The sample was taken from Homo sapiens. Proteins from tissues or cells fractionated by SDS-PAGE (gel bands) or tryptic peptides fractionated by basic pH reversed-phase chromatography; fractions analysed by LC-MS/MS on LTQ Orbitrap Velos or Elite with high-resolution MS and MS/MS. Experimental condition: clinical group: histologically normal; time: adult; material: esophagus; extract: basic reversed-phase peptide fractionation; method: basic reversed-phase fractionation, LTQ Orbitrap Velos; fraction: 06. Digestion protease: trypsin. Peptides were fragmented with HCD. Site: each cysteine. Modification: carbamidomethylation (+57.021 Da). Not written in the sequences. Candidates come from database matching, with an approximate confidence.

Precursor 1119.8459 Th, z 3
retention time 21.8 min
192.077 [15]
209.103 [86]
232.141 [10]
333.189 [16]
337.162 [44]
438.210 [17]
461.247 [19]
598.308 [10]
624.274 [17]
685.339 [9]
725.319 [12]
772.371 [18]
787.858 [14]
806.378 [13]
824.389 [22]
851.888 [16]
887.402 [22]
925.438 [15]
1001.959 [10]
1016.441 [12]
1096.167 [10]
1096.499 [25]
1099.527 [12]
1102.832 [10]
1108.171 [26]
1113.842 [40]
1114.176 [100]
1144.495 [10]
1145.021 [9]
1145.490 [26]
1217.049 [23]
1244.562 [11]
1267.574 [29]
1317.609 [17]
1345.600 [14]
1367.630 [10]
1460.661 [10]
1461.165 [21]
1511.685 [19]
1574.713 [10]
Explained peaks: 232.141 is y_2 +GR | 333.189 is y_3 +T | 461.247 is y_4 +Q | 598.308 is y_5 +H | 685.339 is y_6 +S | 772.371 is y_7 +S | 887.402 is y_8 +D | 1016.441 is y_9 +Q[Deamidated] | 1145.490 is y_10 +E | 1244.562 is y_11 +V | 1345.600 is y_12 +T | 1574.713 is y_14 +TQ | 787.858 is y_14²⁺ | 851.888 is y_16²⁺ +GA | 1001.959 is y_19²⁺ +TQA | 1145.021 is y_22²⁺ +GTQ | 1217.049 is y_24²⁺ +GS | 1267.574 is y_25²⁺ +T | 1367.630 is y_27²⁺ +TV | 1460.661 is y_29²⁺ +GE | 1096.167 is y_32³⁺ +HQT | 209.103 is b_2 +AH | 337.162 is b_3 +Q | 438.210 is b_4 +T | 624.274 is b_6 +GE | 725.319 is b_7 +T | 824.389 is b_8 +V | 925.438 is b_9 +T | 806.378 is b_8-H2O | 1113.842 is precursor-H2O³⁺ | 1114.176 is precursor-NH3³⁺ | 1096.499 is y_32³⁺ M+1 | 1461.165 is y_29²⁺ M+1
Leading candidate: AHQTGETVTGSGTQTQAGATQTVEQ[Deamidated]DSSHQTGR
Confidence in the match: 0.99
Alternative assignments: none
PTMs: deamidation on Q25
Formula: C132H213N45O58
Calculated mass: 3356.5101 Da
Precursor mass error: +1.7 ppm
Backbone bonds with an ion: 23 of 32
Source protein: Cornulin (CRNN, Q9UBG3)
Location: 220-252
Protein's organism: Homo sapiens
Observed mass: 3356.516 Da